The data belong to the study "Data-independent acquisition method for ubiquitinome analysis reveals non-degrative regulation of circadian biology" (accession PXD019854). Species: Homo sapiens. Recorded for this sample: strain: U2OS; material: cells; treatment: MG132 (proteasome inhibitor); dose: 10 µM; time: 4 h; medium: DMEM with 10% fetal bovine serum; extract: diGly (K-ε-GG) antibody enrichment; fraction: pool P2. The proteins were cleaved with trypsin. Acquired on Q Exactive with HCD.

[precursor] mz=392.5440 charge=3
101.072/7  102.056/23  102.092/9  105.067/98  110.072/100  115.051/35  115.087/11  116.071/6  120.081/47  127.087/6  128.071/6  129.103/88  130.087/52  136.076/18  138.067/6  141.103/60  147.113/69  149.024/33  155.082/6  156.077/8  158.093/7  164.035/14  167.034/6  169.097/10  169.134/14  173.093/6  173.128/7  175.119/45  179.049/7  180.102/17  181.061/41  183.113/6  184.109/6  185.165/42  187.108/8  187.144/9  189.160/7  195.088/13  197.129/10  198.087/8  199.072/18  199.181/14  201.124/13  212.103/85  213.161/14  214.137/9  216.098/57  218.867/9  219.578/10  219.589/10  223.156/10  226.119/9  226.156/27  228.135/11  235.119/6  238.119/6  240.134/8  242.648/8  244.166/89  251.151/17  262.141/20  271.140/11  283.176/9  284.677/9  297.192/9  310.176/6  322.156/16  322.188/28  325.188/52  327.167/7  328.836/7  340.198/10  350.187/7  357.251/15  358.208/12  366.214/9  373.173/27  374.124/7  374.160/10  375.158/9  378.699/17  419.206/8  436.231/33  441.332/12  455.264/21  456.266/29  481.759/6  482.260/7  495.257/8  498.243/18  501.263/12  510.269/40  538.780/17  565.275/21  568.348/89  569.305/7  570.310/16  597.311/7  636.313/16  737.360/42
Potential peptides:
#1 VPK[GG]TAENFR [probable, 90%]
PTMs: a diglycine remnant of ubiquitin on K3
Chemical formula: C51H82N16O16
Theoretical neutral mass: 1174.6095 Da
Share of listed intensity explained: 15%
Backbone bonds with an ion: 8 of 8
Neutral mass: 1174.610 Da
Order not fixed by the main ion series: none
Peak identities: immonium F 120.081; y1+ 175.119; y6+ 737.360; y3+ 436.231; y2+ 322.188; immonium E 102.056; y4+ 565.275; y8++ 538.780; y5+ 636.313; a2+ 169.134; b8++ 501.263; b2+ 197.129; y3-NH3+ 419.206; y1-NH3+ 158.093